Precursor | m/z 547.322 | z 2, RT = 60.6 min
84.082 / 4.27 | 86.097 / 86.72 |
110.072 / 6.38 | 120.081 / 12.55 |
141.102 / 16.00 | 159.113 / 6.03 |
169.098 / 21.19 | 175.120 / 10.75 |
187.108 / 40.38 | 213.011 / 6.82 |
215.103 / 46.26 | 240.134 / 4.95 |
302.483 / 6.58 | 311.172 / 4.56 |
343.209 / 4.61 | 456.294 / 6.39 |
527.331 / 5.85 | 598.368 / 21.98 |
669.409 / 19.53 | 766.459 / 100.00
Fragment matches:
86.097  immonium L/I
141.102  internal PA-CO
169.098  internal PA
175.120  y1
187.108  a2
215.103  b2
240.134  internal PAA
311.172  internal PAAA
343.209  y3
456.294  y4
527.331  y5
598.368  y6
669.409  y7
766.459  y8
Shortlist:
#1 DVIPAAALAPR	confident, 99%
Mods: none | Backbone bonds with an ion: 8 of 10 | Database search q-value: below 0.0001 | Measured neutral mass: 1092.629 Da | Order not shown by the fragments: D1-V2, A9-P10

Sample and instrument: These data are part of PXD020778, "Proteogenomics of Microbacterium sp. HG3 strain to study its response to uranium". In terms of species, the sample is from Microbacterium sp. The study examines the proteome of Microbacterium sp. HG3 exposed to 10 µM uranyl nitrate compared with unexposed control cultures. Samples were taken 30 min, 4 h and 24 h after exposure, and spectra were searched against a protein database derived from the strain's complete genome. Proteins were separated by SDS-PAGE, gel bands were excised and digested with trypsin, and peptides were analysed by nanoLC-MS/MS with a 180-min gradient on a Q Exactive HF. Sample details: strain: HG3. Protein digestion was performed with trypsin. The instrument used was Q Exactive HF.